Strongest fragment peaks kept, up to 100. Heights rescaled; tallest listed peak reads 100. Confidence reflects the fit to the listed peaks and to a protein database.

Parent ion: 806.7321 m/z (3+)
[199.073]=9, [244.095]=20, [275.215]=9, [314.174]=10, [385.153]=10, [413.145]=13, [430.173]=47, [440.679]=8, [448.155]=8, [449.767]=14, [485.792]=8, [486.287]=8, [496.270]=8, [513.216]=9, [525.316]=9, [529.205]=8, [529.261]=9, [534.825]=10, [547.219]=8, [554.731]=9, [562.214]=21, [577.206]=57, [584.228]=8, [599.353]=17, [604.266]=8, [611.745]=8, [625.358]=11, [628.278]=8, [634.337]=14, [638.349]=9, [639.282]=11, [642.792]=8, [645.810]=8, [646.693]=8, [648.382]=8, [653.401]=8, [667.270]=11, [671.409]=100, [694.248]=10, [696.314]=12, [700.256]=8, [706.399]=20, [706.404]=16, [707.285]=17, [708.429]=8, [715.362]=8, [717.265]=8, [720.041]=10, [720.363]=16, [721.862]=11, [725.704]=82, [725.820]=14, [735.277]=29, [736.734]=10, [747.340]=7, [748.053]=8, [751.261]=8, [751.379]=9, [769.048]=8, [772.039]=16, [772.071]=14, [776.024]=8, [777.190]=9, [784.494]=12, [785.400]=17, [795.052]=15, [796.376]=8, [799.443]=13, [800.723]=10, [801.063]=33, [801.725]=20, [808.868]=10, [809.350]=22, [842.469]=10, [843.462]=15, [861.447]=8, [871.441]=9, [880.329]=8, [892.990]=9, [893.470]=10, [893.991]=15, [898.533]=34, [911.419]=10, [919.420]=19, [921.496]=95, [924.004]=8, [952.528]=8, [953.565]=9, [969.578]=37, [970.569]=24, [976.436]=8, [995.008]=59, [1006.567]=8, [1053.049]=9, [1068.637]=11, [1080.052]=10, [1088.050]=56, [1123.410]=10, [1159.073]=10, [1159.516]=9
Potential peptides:
#1 NEWM[+15.9949]GTSWDVQVANLPEAVKK [99%]
Modified residues: oxidation on M4
Bond coverage: 11 of 20
Measured neutral mass: 2417.174 Da
Residues whose order the peaks leave open: N1-E2, S7-D9, V10-Q11, P16-K21
Ions assigned: y(6) at 671.409; y(7) at 784.494; y(8) at 898.533; y(8)++ at 449.767; y(9) at 969.578; y(10) at 1068.637; y(10)++ at 534.825; y(12)++ at 648.382; y(15)++ at 842.469; y(16)++ at 892.990; y(17)++ at 921.496; y(18)++ at 995.008; y(19)++ at 1088.050; y(19)+++ at 725.704; b(2) at 244.095; b(3) at 430.173; b(4) at 577.206; b(6) at 735.277; b(9) at 1123.410; y(6)-H2O at 653.401; y(9)-NH3 at 952.528; b(3)-NH3 at 413.145; b(6)-H2O at 717.265; a(6) at 707.285; parent-CH4SO+++ at 785.400; parent-H2O+++ at 800.723; parent-NH3+++ at 801.063

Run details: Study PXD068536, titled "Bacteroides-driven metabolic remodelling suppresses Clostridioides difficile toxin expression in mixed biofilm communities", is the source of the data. Sample: Phocaeicola dorei CL02T00C15. Recorded for this sample: strain: CL02T00C15; medium: SAB+ broth. The proteins underwent trypsin digestion. Data acquired on timsTOF Pro.